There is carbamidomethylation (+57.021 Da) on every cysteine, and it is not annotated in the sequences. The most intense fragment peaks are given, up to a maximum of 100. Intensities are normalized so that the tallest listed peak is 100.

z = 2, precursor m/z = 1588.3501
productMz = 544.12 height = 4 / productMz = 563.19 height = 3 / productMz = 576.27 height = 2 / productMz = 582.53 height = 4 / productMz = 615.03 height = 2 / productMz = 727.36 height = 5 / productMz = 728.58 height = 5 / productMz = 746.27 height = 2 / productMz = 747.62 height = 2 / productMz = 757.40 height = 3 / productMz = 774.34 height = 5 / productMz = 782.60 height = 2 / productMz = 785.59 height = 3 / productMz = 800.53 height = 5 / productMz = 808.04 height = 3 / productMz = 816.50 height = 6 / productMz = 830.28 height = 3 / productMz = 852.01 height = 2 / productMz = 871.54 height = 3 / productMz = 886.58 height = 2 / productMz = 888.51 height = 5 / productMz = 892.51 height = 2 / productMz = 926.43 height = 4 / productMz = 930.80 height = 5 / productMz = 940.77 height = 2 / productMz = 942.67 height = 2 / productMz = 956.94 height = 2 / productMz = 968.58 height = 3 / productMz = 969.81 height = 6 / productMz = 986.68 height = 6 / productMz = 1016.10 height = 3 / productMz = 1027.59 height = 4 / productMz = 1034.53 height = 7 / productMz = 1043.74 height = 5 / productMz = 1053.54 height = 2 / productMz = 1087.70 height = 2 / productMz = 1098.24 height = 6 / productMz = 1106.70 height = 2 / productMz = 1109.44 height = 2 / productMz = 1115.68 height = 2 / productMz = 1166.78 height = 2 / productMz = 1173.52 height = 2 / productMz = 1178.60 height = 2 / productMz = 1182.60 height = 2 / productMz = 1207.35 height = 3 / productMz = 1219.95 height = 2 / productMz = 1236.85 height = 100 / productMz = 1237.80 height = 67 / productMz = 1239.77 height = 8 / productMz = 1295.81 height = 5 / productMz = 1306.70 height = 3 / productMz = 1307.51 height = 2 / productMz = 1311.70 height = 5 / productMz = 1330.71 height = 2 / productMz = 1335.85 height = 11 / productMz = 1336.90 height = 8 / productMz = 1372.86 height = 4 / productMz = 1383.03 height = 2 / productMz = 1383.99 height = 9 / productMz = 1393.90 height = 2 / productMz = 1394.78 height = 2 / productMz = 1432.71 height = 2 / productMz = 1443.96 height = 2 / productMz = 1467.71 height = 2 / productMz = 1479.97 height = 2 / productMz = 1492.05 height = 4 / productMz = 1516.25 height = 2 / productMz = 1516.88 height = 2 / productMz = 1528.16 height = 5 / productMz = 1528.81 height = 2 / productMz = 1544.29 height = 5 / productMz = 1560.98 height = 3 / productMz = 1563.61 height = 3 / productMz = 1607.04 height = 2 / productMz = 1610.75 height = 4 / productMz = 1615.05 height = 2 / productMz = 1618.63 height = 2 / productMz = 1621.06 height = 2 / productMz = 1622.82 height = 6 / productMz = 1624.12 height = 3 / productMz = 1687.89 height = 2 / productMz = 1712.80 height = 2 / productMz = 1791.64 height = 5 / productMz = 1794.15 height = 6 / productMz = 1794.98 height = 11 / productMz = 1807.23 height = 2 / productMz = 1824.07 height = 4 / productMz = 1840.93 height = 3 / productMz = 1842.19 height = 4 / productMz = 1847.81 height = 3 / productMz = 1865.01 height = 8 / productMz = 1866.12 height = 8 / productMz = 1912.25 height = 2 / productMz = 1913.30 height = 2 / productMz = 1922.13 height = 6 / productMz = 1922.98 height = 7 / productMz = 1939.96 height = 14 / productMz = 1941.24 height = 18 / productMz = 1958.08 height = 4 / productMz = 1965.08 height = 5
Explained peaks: 800.53 (y7), 1236.85 (y11), 1335.85 (y12), 1492.05 (y14), 1622.82 (y15), 1794.15 (y17), 1865.01 (y18), 774.34 (b8), 986.68 (b10), 1115.68 (b11), 1311.70 (b13), 1840.93 (b19), 1939.96 (b20), 757.40 (b8-NH3), 968.58 (b10-H2O), 1824.07 (b19-NH3), 1922.13 (b20-H2O), 1087.70 (a11), 1237.80 (y11 iso1), 1336.90 (y12 iso1), 1866.12 (y18 iso1)
Match: FGNDIAGVIVEPVAGNMGVVPPIEGFLQGLR(+10.01)
Chance of being right: 90%
Close rivals: n/a
Mods: a heavy SILAC label on R31
Monoisotopic mass: 3174.6775 Da
Matched intensity: 50%
Cleavages seen: 10 of 30
From protein: Glutamate-1-semialdehyde 2,1-aminomutase 1 (hemL1, A6QHK1)
Position in protein: 196-226
Taxon: Staphylococcus aureus
Order taken from the database: F1-V8, I9-V10, P12-V13, G15-N16, G18-V19, P21-E24, G25-R31

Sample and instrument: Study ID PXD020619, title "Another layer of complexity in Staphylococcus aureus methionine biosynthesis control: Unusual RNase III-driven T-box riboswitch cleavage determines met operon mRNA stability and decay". The sample was prepared from Staphylococcus aureus subsp. aureus str. Newman. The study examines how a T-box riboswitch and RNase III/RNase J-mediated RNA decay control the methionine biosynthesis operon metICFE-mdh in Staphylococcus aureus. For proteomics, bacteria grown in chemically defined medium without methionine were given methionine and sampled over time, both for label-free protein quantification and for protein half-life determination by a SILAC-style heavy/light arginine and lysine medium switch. Cleaved with trypsin. Peptides were fragmented with CID. The fragment scans are low resolution (about ±0.5 m/z).